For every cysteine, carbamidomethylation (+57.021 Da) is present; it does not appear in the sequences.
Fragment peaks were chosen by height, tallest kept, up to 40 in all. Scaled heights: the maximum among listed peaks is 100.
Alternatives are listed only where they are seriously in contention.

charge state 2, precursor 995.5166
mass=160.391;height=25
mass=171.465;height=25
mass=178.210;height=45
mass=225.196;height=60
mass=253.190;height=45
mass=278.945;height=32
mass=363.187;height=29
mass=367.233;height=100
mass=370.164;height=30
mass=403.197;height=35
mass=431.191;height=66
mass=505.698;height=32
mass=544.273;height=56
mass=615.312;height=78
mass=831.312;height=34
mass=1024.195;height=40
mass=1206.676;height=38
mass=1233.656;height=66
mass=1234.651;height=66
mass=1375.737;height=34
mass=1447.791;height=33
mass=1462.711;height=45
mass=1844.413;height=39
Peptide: [Gln->pyro-Glu]-QVGYLAAAGLYALANNIER
Match probability: 0.60
Alternatives: none of these, 0.40
Assigned peaks: 1233.656 [y11]; 1375.737 [y13]; 431.191 [b4]; 544.273 [b5]; 615.312 [b6]; 403.197 [a4]; 1234.651 [y11 M+1]

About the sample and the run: The sample analysed here came from Flavobacterium johnsoniae UW101. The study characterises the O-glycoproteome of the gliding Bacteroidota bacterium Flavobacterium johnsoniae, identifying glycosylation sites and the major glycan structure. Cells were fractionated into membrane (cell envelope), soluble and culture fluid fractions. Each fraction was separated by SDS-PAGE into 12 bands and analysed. Sample conditions: strain: UW101; material: soluble fraction; extract: SDS-PAGE gel bands, trypsin digest. The protease used was trypsin. Spectra from Orbitrap Fusion Lumos.